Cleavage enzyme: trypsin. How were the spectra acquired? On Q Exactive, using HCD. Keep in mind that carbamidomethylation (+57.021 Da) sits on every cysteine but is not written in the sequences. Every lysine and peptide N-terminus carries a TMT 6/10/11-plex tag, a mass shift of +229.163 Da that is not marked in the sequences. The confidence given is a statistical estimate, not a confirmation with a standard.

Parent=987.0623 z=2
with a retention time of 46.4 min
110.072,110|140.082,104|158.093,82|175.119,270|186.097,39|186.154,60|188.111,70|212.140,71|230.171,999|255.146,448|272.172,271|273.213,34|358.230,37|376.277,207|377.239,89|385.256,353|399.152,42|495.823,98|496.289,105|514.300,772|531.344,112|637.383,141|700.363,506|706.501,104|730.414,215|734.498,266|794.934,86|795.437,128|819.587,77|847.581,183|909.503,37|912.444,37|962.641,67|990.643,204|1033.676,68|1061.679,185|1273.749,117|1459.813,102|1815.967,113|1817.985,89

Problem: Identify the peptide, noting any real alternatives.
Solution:
1) FKLE[Methyl]APDADELPR (90%)

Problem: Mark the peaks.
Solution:
230.17 intact tag
514.30 y(4)
700.36 y(6)
255.15 y(2)-NH3
385.26 y(3)
272.17 y(2)
175.12 y(1)
734.50 b(2)
730.41 b(9)^2
990.64 b(4)
1061.68 b(5)
847.58 b(3)
637.38 b(7)^2
795.44 b(10)^2 M+1
1273.75 b(7)
496.29 y(4)-H2O
706.50 a(2)
1459.81 b(9)
377.24 b(1)
794.93 b(10)^2
158.09 y(1)-NH3
819.59 a(3)
1033.68 a(5)
962.64 a(4)
399.15 internal PDAD
912.44 y(8)